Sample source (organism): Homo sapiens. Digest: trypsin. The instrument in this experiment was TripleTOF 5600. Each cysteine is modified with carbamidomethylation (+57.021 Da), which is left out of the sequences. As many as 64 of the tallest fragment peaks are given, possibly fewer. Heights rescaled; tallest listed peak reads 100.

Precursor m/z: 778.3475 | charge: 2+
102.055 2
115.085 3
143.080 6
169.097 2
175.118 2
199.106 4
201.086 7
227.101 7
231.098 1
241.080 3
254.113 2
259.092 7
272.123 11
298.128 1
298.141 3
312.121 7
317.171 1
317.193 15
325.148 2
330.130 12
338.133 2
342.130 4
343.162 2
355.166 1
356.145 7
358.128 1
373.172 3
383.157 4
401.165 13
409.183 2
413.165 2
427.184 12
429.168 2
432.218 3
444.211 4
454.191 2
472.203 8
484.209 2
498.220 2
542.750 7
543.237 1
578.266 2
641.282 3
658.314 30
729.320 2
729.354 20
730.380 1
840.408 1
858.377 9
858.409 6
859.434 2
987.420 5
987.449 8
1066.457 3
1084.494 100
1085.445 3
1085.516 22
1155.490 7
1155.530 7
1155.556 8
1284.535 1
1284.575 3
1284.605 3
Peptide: AAEEAPEEAPEDAAR
P(correct): 0.99
Precursor error: +0.4 ppm | Backbone bonds with an ion: 11 of 14 | Protein: Protein lin-28 homolog A (LIN28A, Q9H9Z2) | Protein's organism: Homo sapiens | Precursor neutral mass: 1554.680 Da
Explained peaks: 102.055 -> imm. E | 115.085 -> a_2 | 143.080 -> b_2 | 169.097 -> int. AP | 175.118 -> y_1 | 199.106 -> int. PE-CO | 201.086 -> int. AE | 227.101 -> int. PE | 231.098 -> int. EE-CO | 241.080 -> int. EE-H2O | 254.113 -> b_3-H2O | 259.092 -> int. EE | 272.123 -> b_3 | 298.141 -> int. EAP | 312.121 -> int. AEE-H2O | 317.193 -> y_3 | 330.130 -> int. AEE | 338.133 -> int. PEE-H2O | 342.130 -> int. PED | 356.145 -> int. PEE | 373.172 -> a_4 | 383.157 -> b_4-H2O | 401.165 -> b_4 | 413.165 -> int. APED | 427.184 -> int. EEAP | 432.218 -> y_4 | 444.211 -> a_5 | 454.191 -> b_5-H2O | 472.203 -> b_5 | 542.750 -> y_10++ | 578.266 -> y_11++ | 641.282 -> y_6-NH3 | 658.314 -> y_6 | 729.354 -> y_7 | 858.409 -> y_8 | 987.449 -> y_9 | 1084.494 -> y_10 | 1155.530 -> y_11 | 1284.575 -> y_12